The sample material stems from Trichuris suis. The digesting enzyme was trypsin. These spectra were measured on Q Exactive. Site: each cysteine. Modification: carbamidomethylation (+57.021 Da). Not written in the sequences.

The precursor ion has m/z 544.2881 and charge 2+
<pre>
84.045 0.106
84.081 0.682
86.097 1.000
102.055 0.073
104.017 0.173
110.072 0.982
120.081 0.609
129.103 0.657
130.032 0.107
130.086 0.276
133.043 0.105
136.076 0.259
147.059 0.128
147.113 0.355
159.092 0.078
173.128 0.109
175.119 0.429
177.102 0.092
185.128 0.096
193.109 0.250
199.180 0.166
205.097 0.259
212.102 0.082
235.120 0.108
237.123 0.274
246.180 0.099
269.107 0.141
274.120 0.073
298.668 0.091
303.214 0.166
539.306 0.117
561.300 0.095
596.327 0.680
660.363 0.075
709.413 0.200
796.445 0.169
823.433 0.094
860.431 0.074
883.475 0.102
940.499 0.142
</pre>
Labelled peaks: {"y1": 175.12, "y5": 539.31, "y6": 596.33, "y6^2": 298.67, "y7": 709.41, "y8": 796.45, "y9": 883.48, "y10": 940.50, "b2": 205.10, "b3-H2O": 274.12, "a2": 177.10, "imm L/I": 86.10, "imm H": 110.07, "imm F": 120.08}
Call: FGSSLGGHAVR (near certain)
Calculated mass: 1086.5570 Da; Share of listed intensity explained: 51%; Cleavages seen: 7 of 10; Order not fixed by the main ion series: G7-V10